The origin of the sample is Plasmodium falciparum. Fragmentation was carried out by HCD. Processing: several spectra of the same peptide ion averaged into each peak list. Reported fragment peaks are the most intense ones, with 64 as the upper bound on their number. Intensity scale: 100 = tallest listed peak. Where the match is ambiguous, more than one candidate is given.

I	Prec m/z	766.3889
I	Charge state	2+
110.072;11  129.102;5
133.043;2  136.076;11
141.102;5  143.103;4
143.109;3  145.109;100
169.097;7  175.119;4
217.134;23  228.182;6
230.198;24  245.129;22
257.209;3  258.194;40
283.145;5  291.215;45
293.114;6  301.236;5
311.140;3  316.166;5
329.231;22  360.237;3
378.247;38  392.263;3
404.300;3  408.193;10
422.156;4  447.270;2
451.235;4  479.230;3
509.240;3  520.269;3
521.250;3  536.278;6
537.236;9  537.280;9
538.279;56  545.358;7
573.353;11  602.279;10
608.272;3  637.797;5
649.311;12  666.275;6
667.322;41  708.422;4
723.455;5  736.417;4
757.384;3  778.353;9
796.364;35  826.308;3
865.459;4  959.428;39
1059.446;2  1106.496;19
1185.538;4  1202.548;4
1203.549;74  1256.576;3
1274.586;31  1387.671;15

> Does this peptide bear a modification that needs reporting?
Yes, specifically an iTRAQ 4-plex tag on the N-terminus, carbamidomethylation on C8 and an iTRAQ 4-plex tag on K10.

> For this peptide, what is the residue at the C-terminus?
Lysine, K.

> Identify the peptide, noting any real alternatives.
{"[iTRAQ4plex]-IAPFYEEC[Carbamidomethyl]SK[iTRAQ4plex]": "99%"}

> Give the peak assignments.
- 291.215: y1+
- 378.247: y2+
- 538.279: y3+
- 667.322: y4+
- 796.364: y5+
- 959.428: y6+
- 1106.496: y7+
- 1203.549: y8+
- 602.279: y8++
- 1274.586: y9+
- 637.797: y9++
- 258.194: b1+
- 329.231: b2+
- 573.353: b4+
- 736.417: b5+
- 865.459: b6+
- 360.237: y2-H2O+
- 520.269: y3-H2O+
- 521.250: y3-NH3+
- 649.311: y4-H2O+
- 778.353: y5-H2O+
- 1185.538: y8-H2O+
- 1256.576: y9-H2O+
- 230.198: a1+
- 301.236: a2+
- 545.358: a4+
- 708.422: a5+
- 757.384: parent-H2O++
- 141.102: int AP-CO
- 169.097: int AP
- 217.134: int PF-CO
- 245.129: int PF
- 283.145: int FY-CO
- 293.114: int YE
- 311.140: int FY
- 316.166: int APF
- 408.193: int PFY
- 422.156: int YEE
- 479.230: int APFY
- 537.236: int PFYE
- 666.275: int PFYEE
- 826.308: int PFYEEC[Carbamidomethyl]
- 133.043: imm. C(cam)
- 136.076: imm. Y
- 145.109: intact tag

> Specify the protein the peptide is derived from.
Thioredoxin 1 (TRX1, Q7KQL8), residues 36 to 45.

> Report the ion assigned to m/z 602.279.
That peak, m/z 602.279, is y8++: the last 8 residues (PFYEECSK), charge 2+.